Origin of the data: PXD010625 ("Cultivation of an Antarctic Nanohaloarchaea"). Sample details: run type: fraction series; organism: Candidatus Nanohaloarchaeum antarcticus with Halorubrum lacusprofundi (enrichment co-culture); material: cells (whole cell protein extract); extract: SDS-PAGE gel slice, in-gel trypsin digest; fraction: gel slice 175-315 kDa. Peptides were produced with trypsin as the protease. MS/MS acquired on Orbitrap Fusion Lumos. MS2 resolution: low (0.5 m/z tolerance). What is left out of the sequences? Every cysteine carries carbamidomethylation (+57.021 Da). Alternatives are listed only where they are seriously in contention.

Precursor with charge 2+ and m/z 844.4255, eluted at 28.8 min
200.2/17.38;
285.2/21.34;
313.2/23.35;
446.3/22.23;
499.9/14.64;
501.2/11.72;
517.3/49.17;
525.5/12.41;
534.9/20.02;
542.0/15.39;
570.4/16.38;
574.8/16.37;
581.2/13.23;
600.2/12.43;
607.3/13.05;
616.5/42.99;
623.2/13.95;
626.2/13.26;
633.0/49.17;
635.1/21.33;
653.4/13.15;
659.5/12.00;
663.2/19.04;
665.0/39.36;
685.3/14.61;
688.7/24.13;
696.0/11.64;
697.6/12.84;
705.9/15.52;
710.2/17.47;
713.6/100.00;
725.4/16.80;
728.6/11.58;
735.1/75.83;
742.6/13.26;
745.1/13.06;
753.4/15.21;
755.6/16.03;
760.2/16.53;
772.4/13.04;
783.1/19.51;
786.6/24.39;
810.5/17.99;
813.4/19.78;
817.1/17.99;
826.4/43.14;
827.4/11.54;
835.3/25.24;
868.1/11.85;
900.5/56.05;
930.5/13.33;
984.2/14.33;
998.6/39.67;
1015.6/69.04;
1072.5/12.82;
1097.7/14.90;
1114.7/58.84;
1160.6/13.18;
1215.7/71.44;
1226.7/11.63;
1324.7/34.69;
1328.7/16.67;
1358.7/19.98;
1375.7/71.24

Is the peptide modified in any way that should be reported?
No, none.

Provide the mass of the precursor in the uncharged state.
Evaluating 2 × (m/z − 1.00728) gives 1686.836 Da.

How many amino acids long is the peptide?
17 amino acid residues.

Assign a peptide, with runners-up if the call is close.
{"AGAICTVDGNLVAGNQK": 0.99}

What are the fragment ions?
[(1215.7, "y12"), (1375.7, "y13"), (1015.6, "y10"), (1114.7, "y11"), (900.5, "y9"), (517.3, "y5"), (826.4, "y8-NH3"), (616.5, "y6"), (998.6, "y10-NH3"), (313.2, "b4"), (446.3, "y4"), (285.2, "a4"), (1358.7, "y13-NH3"), (200.2, "b3"), (745.1, "y14²⁺"), (1072.5, "b11")]